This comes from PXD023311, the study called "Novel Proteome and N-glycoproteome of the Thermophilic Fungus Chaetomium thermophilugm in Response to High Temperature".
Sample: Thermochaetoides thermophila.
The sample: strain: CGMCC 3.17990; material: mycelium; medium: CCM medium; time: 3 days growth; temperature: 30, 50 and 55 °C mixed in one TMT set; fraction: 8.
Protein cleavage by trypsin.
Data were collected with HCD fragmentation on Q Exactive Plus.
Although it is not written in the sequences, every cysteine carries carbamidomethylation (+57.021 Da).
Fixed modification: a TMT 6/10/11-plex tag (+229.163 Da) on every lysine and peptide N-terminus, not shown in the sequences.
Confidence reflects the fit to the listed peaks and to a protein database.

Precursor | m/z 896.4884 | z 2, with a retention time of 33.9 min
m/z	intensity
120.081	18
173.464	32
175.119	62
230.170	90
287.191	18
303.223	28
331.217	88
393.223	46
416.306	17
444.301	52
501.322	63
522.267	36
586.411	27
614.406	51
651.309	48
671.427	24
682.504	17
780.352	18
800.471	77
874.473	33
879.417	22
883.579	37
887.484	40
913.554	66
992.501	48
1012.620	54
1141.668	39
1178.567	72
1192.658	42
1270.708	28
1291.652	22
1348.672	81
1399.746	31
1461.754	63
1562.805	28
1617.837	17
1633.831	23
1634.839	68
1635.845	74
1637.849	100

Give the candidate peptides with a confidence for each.
TLGLGELVEEEFAR [99%]

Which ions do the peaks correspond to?
230.170 → whole tag
331.217 → b(1)+
1348.672 → y(12)+
800.471 → b(6)+
1178.567 → y(10)+
913.554 → b(7)+
501.322 → b(3)+
1461.754 → y(13)+
175.119 → y(1)+
1012.620 → b(8)+
444.301 → b(2)+
614.406 → b(4)+
992.501 → y(8)+
651.309 → y(5)+
393.223 → y(3)+
887.484 → p-H2O++
1141.668 → b(9)+
522.267 → y(4)+
1399.746 → b(11)+
303.223 → a(1)+
1270.708 → b(10)+
586.411 → a(4)+
671.427 → b(5)+
1291.652 → y(11)+
879.417 → y(7)+
780.352 → y(6)+
120.081 → immonium F
416.306 → a(2)+

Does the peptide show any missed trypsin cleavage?
None.

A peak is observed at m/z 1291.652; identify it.
Peak m/z 1291.652 -> y(11)+: the last 11 residues (LGELVEEEFAR), charge 1+.

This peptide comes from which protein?
Uncharacterized protein (CTHT_0008470, G0S023, Chaetomium thermophilum), residues 237 to 250.